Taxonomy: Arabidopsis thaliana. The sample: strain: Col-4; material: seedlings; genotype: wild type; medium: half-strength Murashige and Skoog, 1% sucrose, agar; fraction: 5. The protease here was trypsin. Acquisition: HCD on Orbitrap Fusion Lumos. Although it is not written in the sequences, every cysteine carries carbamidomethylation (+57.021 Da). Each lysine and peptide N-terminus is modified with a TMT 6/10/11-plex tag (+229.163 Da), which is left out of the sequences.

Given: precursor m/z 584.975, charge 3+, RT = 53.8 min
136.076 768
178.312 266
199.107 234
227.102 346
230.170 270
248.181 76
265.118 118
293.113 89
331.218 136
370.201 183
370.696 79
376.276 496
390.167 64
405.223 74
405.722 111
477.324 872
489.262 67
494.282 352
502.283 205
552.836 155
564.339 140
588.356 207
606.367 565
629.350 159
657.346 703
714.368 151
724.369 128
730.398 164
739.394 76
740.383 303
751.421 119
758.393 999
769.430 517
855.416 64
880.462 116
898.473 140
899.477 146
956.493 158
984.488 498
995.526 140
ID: TYYTPEYETK
Estimated probability: 0.99
Molecular formula: C76[13C]8H123N13[15N]2O25
Calculated mass: 1751.9024 Da
Bond coverage: 9 of 9
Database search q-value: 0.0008
Measured neutral mass: 1751.903 Da
Order not shown by the fragments: none
Labelled peaks:
376.276	y1
477.324	y2
606.367	y3
769.430	y4
898.473	y5
995.526	y6
331.218	b1
494.282	b2
657.346	b3
758.393	b4
984.488	b6
588.356	y3-H2O
751.421	y4-H2O
880.462	y5-H2O
489.262	y6-H2O(2+)
740.383	b4-H2O
629.350	a3
730.398	a4
956.493	a6
199.107	internal TP
227.102	internal PE
265.118	internal YT
293.113	internal EY
390.167	internal PEY
136.076	immonium Y
230.170	tag ion
899.477	y5 isotope